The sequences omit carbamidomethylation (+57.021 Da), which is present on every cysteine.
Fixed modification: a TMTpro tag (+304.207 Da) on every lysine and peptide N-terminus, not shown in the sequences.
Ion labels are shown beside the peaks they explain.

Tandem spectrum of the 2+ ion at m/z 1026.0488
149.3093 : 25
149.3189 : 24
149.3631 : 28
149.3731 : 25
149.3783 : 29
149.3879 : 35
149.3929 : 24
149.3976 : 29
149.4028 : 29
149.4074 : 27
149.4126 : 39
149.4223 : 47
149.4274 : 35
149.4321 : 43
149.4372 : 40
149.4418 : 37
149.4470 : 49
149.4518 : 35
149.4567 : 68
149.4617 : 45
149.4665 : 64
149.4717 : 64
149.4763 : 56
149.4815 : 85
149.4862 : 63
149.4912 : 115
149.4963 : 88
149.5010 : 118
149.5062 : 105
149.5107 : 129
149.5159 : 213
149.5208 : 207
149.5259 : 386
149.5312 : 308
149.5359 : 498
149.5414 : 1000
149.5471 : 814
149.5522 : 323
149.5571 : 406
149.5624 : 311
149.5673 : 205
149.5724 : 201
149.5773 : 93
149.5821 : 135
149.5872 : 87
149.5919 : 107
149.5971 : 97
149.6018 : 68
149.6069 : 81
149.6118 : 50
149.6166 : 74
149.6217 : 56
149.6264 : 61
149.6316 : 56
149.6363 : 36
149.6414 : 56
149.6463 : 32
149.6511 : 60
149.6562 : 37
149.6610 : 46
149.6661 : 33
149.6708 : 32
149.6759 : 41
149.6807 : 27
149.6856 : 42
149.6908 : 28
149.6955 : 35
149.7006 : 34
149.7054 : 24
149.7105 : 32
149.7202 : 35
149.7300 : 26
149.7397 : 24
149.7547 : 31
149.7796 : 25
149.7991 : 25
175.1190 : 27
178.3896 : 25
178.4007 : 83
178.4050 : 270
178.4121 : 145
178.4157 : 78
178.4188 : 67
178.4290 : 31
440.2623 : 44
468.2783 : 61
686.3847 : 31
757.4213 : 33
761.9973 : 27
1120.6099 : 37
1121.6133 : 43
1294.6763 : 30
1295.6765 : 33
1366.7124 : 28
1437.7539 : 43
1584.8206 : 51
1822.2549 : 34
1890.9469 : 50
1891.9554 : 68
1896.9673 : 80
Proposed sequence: unassigned

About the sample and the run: Source species: Homo sapiens. Recorded for this sample: strain: HCT116; material: cell lysate; extract: soluble fraction after 48-58 °C heat gradient; multiplexed treatments: water control, O-acetyl-ADP-ribose, ADP-ribose, nicotinamide, NAD, AMP (1 mM each). The proteins had been digested by trypsin. Instrument = Orbitrap Fusion Lumos; fragmentation = HCD.